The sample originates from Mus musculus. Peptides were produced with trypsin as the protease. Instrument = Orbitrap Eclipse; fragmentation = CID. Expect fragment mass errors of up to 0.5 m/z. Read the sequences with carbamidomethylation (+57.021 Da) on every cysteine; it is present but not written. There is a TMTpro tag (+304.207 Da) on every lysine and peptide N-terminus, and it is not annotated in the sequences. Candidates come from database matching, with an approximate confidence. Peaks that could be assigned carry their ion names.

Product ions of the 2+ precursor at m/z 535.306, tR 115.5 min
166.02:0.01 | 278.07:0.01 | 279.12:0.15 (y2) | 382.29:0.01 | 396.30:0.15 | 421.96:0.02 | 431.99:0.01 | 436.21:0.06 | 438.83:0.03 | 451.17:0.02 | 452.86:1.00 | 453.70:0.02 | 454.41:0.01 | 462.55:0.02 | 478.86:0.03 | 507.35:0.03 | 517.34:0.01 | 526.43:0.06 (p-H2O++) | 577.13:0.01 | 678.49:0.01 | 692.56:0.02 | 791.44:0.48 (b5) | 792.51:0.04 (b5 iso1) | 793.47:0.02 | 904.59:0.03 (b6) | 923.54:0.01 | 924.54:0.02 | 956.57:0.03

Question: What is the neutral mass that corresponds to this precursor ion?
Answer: 1068.597 Da, obtained as 2 × (m/z − 1.00728).

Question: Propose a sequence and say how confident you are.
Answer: CIGGVIF
Probability correct: 0.95

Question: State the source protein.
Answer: Fructose-bisphosphate aldolase C (Aldoc, P05063), residues 73 to 79.